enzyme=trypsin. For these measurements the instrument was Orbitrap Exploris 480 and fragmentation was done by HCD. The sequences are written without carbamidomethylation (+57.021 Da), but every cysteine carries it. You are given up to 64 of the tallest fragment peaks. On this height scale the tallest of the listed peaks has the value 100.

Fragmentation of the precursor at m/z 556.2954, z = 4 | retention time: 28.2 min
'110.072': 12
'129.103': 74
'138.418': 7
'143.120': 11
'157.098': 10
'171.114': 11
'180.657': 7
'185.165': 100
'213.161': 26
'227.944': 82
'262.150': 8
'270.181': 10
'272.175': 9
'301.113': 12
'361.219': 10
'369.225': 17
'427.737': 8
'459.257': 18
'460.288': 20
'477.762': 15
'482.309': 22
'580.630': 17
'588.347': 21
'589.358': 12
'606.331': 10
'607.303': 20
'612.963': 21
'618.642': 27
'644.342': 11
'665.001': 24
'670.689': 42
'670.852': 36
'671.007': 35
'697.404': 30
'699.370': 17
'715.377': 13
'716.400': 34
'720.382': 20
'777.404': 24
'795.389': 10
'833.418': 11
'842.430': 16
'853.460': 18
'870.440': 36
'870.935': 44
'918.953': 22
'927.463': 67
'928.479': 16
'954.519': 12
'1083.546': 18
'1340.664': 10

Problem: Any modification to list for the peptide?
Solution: Nope.

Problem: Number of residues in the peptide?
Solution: 20 residues.

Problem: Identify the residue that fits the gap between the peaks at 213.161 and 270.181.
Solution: A residue mass of 57.021, that of glycine (G), matches the observed gap of 57.020.

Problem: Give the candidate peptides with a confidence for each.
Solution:
1. LVGVNGENVEKETHQQVVSR - 99%

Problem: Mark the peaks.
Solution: 110.072 -> immonium H; 129.103 -> int. VG-CO; 157.098 -> int. VG; 185.165 -> a2; 213.161 -> b2; 262.150 -> y2; 270.181 -> b3; 301.113 -> int. NGE; 361.219 -> y3; 460.288 -> y4; 477.762 -> y8 2+; 580.630 -> y15 3+; 588.347 -> y5; 606.331 -> y10 2+; 618.642 -> y16 3+; 670.852 -> y11 2+; 699.370 -> y6-NH3; 716.400 -> y6; 720.382 -> y12 2+; 777.404 -> y13 2+; 833.418 -> y14-NH3 2+; 853.460 -> y7; 870.440 -> y15 2+; 870.935 -> y15 2+ 13C; 918.953 -> y16-NH3 2+; 927.463 -> y16 2+; 954.519 -> y8; 1083.546 -> y9

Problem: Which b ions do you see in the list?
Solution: b2 and b3.